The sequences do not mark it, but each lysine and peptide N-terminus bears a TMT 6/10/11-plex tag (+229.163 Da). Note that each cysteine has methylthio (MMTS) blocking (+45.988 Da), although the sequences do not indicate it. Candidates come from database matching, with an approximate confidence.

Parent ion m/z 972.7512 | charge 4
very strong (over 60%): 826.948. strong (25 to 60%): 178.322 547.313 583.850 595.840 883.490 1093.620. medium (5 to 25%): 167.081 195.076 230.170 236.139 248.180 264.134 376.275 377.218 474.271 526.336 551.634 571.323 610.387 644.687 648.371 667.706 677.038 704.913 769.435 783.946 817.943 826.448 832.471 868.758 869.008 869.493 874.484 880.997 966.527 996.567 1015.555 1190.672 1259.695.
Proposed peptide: VKEVHDELEDLPS[+79.9663]PPPPLS[+79.9663]PPPTTSPHK - near certain, 99%
Modified residues: phosphorylation on S13 and phosphorylation on S19
Formula: C161[13C]12H276N37[15N]3O56P2
Monoisotopic mass: 3886.9768 Da
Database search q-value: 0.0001
Species: Mus musculus
Measured neutral mass: 3886.976 Da
Order not shown by the fragments: V1-H5, P12-S19, P22-S25, P26-H27
Assignments:
m/z 230.170: tag ion
m/z 376.275: y1
m/z 526.336: b5²⁺
m/z 547.313: y8²⁺
m/z 551.634: b10³⁺
m/z 583.850: b6²⁺
m/z 595.840: y9²⁺
m/z 610.387: y3
m/z 648.371: b7²⁺
m/z 704.913: b8²⁺
m/z 769.435: b9²⁺
m/z 783.946: y13-H3PO4²⁺
m/z 817.943: b10-H2O²⁺
m/z 826.948: b10²⁺
m/z 832.471: y14-H3PO4²⁺
m/z 874.484: b11-H2O²⁺
m/z 880.997: y15-H3PO4²⁺
m/z 883.490: b11²⁺
m/z 966.527: b13-H3PO4²⁺
m/z 996.567: y7
m/z 1093.620: y8
m/z 1190.672: y9
m/z 1259.695: y10-H3PO4

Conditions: Derived from Mus musculus. Sample conditions: strain: C57BL/6J; material: quadriceps muscle; extract: TiO2 phosphopeptide enrichment (acetyl-lysine flow-through); sex: male; mixed groups: young, aged, aged + Corylin, pooled reference. Digestion protease: trypsin. Instrument of acquisition: Orbitrap Fusion Lumos.